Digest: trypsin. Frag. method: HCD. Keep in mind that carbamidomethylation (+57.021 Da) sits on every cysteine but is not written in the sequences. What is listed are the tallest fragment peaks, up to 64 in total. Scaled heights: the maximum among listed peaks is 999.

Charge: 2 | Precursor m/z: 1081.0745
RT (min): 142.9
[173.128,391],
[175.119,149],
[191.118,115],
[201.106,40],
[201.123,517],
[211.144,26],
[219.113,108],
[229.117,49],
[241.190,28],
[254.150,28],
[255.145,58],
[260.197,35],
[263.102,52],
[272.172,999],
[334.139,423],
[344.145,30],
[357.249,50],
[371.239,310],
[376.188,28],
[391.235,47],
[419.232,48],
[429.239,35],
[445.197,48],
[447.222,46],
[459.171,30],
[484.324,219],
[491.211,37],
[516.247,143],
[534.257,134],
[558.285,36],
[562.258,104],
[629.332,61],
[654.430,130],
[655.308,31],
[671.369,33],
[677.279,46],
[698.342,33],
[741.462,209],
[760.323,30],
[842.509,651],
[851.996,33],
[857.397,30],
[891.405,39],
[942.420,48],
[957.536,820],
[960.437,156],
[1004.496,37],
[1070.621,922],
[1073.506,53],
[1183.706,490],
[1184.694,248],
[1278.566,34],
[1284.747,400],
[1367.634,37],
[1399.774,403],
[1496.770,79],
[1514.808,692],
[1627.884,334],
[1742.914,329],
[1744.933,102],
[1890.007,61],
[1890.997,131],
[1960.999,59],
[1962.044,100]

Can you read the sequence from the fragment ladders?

The 2+ precursor at m/z 1081.0745 corresponds to a neutral mass of 2160.134 Da.

y ions: C-terminus first, starting mass water plus a proton (19.018):
y1 175.119: +156.101 = R
y2 272.172: +97.053 = P
y3 371.239: +99.067 = V
y4 484.324: +113.085 = L/I
y6 654.430: +170.106 = possibly A + V, or G + L/I
y7 741.462: +87.032 = S
y8 842.509: +101.047 = T
y9 957.536: +115.027 = D
y10 1070.621: +113.085 = L/I
y11 1183.706: +113.085 = L/I
y12 1284.747: +101.041 = T
y13 1399.774: +115.027 = D
y14 1514.808: +115.034 = D
y15 1627.884: +113.076 = L/I
y16 1742.914: +115.030 = D
Remainder from the last y ion to MH+: 418.23 = a stretch of undetermined residues

The b-ion series, read from the N-terminus, with a start of 1.007 (one proton):
b2 201.123: +200.116 = possibly L/I + S, or T + V
b4 419.232: +218.109 = possibly A + F
b5 534.257: +115.025 = D

Together the steps give {200.116}{218.109}DLDDTLLDTS{170.106}LVPR, with each open stretch written as its mass. L stands for leucine or isoleucine, which have the same mass.

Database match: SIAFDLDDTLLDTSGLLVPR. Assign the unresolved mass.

SI weighs 200.116, for the gap of 200.116.
AF weighs 218.106, for the gap of 218.109.
GL weighs 170.106, for the gap of 170.106.
Calculated mass 2160.131 Da; observed 2160.134 Da.

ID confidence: 99%
Annotation:
| m/z | ion |
|---|---|
| 173.128 | a2 |
| 175.119 | y1 |
| 191.118 | int. AF-28 |
| 201.123 | b2 |
| 219.113 | int. AF |
| 229.117 | int. DL |
| 254.150 | b3-18 |
| 255.145 | y2-17 |
| 263.102 | int. FD |
| 272.172 | y2 |
| 334.139 | int. AFD |
| 344.145 | int. DLD |
| 371.239 | y3 |
| 376.188 | int. FDL |
| 391.235 | a4 |
| 419.232 | b4 |
| 447.222 | int. IAFD |
| 459.171 | int. DLDD |
| 484.324 | y4 |
| 491.211 | int. FDLD |
| 516.247 | b5-18 |
| 534.257 | b5 |
| 629.332 | b6-18 |
| 654.430 | y6 |
| 741.462 | y7 |
| 842.509 | y8 |
| 957.536 | y9 |
| 960.437 | b9-18 |
| 1070.621 | y10 |
| 1073.506 | b10-18 |
| 1183.706 | y11 |
| 1284.747 | y12 |
| 1399.774 | y13 |
| 1514.808 | y14 |
| 1627.884 | y15 |
| 1742.914 | y16 |